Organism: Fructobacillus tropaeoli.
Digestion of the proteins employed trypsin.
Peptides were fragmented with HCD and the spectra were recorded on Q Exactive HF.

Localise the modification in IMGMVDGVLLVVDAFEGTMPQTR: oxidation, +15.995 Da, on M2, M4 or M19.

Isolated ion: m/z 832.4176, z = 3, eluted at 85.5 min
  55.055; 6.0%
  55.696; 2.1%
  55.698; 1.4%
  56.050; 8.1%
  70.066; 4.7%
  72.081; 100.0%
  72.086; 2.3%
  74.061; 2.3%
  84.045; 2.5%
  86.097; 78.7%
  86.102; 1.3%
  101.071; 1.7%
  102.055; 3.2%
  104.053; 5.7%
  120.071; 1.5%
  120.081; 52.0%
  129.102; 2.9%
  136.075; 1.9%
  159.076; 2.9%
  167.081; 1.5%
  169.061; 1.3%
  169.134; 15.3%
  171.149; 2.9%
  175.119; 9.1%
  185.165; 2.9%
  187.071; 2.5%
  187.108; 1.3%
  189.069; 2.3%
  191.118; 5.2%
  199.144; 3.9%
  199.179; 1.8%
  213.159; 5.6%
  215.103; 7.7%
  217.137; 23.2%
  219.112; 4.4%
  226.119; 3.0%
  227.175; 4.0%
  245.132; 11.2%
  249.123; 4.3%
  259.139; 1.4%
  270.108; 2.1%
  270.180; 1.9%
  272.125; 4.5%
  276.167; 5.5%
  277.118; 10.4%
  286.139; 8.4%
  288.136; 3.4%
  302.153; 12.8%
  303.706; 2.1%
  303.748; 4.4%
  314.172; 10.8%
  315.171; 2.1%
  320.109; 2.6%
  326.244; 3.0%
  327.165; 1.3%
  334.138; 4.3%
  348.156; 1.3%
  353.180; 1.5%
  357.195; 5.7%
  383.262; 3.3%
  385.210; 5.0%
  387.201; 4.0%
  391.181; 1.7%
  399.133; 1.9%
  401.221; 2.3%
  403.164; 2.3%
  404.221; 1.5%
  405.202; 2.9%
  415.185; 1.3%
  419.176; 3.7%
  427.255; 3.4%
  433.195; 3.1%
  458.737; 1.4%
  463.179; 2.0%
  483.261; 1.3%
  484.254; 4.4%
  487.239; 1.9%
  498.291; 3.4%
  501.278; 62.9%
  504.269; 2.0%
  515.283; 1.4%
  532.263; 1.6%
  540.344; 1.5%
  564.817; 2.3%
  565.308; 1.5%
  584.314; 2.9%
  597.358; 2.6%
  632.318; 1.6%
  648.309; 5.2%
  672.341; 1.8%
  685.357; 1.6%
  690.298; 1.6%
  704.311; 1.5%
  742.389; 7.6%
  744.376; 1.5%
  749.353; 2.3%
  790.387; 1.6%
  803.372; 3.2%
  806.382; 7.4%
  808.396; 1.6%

With the modification at M19, the peptide reads IMGMVDGVLLVVDAFEGTM(+15.99)PQTR. ion(s): y5 at 648.309, b8 at 803.372 and y7 at 806.382 | fits: M19 | does not fit: M4. Checked against b2 at 245.132, b3 at 302.153 and y7 at 806.382: M19 fits, no fit for M2.

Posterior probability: 99%
Matched peaks: 175.119 -> y1; 276.167 -> y2; 404.221 -> y3; 501.278 -> y4; 648.309 -> y5; 749.353 -> y6; 806.382 -> y7; 790.387 -> y14++; 245.132 -> b2; 302.153 -> b3; 433.195 -> b4; 532.263 -> b5; 704.311 -> b7; 803.372 -> b8; 259.139 -> y2-NH3; 387.201 -> y3-NH3; 483.261 -> y4-H2O; 484.254 -> y4-NH3; 584.314 -> y5-CH4SO; 415.185 -> b4-H2O; 217.137 -> a2; 405.202 -> a4; 504.269 -> a5; 159.076 -> int. GT; 171.149 -> int. VV-CO; 185.165 -> int. VL-CO; 187.071 -> int. DA; 187.108 -> int. VD-CO; 189.069 -> int. MG; 191.118 -> int. AF-CO; 199.144 -> int. VV; 199.179 -> int. LL-CO; 213.159 -> int. VL; 215.103 -> int. VD; 219.112 -> int. AF; 226.119 -> int. PQ; 227.175 -> int. LL; 249.123 -> int. FE-CO; 270.180 -> int. GVL; 272.125 -> int. VDG; 277.118 -> int. FE; 286.139 -> int. VDA; 288.136 -> int. GMV; 314.172 -> int. VVD; 320.109 -> int. MGM; 326.244 -> int. VLL; 327.165 -> int. PQT; 334.138 -> int. DAF; 348.156 -> int. AFE; 383.262 -> int. GVLL; 385.210 -> int. DGVL; 403.164 -> int. GMVD; 419.176 -> int. MGMV; 427.255 -> int. LVVD; 463.179 -> int. DAFE; 70.066 -> immonium P; 72.081 -> immonium V; 74.061 -> immonium T; 84.045 -> immonium E-H2O; 86.097 -> immonium L/I; 101.071 -> immonium Q; 102.055 -> immonium E; 104.053 -> immonium M; 120.081 -> immonium F